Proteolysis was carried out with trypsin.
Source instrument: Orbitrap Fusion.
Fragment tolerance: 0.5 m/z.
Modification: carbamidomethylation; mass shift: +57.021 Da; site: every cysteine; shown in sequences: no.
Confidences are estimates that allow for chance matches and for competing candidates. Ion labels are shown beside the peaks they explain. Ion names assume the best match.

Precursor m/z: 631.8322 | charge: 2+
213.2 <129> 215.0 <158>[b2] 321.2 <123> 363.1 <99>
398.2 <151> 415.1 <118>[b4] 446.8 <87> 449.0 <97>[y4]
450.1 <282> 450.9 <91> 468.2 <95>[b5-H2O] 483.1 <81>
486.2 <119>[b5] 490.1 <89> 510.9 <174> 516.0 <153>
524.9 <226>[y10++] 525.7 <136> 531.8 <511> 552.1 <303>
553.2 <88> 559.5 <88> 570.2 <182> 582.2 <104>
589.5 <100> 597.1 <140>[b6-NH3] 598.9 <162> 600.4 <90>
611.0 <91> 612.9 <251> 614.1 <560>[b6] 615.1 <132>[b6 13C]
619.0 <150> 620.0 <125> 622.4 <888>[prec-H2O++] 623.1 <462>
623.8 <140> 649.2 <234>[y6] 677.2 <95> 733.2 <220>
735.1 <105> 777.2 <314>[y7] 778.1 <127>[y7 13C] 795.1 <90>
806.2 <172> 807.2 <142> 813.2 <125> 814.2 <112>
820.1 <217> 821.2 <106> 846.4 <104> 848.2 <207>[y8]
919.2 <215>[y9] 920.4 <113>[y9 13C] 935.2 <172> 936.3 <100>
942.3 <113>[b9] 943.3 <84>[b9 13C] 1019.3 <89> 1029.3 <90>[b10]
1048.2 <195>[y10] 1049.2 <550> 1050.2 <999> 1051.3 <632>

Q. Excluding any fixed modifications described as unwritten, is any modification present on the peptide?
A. Negative.

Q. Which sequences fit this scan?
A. TLEAAQSLQSSK
Confidence in the match: almost certain

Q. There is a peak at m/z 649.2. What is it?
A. The peak at m/z 649.2 comes from y6, that is, the last 6 residues (SLQSSK), charge 1+.

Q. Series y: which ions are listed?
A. y4, y6, y7, y8, y9 and y10.

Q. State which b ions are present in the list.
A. b2, b4, b5, b6, b9 and b10.